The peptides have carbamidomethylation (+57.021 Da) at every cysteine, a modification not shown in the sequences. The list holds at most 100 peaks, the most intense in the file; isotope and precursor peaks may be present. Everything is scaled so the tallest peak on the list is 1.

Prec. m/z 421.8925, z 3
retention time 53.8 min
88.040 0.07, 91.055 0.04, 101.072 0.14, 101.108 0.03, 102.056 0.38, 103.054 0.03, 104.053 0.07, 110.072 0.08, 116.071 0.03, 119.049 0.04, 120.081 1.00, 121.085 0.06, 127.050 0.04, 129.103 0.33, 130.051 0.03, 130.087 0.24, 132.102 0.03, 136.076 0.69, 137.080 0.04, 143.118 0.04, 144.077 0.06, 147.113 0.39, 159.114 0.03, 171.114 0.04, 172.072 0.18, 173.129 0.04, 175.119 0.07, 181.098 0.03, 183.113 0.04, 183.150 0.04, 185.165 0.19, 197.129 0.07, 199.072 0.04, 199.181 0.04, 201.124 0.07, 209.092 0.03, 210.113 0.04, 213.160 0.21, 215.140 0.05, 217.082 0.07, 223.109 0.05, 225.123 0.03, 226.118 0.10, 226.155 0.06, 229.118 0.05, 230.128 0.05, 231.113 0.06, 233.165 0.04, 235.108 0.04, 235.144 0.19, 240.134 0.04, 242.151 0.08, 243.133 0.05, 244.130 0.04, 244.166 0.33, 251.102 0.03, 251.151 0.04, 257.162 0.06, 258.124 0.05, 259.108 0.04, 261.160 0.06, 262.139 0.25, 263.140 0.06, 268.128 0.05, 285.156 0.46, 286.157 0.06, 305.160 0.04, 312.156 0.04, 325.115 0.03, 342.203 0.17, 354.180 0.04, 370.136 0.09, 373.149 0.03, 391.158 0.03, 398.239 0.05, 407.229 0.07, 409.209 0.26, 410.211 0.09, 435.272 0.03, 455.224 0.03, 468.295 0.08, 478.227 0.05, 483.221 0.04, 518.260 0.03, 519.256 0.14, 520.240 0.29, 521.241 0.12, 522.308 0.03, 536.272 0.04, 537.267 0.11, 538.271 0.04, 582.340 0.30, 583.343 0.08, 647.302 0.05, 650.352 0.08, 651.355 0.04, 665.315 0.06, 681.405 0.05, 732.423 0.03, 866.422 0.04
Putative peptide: NGLISELQFDK [very high, 99%]
Elemental formula: C56H90N14O19
Calculated monoisotopic mass: 1262.6507 Da
Cleavages seen: 8 of 10
Ion assignments: y1 = 147.113, y2 = 262.139, y3 = 409.209, y4 = 537.267, y5 = 650.352, y7 = 866.422, b2 = 172.072, b3 = 285.156, b4 = 398.239, y1-H2O = 129.103, y1-NH3 = 130.087, y2-H2O = 244.130, y4-H2O = 519.256, y4-NH3 = 520.240, b3-NH3 = 268.128, a2 = 144.077, a3 = 257.162, int. ELQF = 518.260, immonium D = 88.040, immonium Q = 101.072, immonium K = 101.108, immonium E = 102.056, immonium F = 120.081, immonium F M+1 = 121.085, y2 M+1 = 263.140, b3 M+1 = 286.157, y3 M+1 = 410.211, y4-NH3 M+1 = 521.241, y4 M+1 = 538.271, y5 M+1 = 651.355

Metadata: The proteins were cleaved with trypsin. Dissociation method: HCD.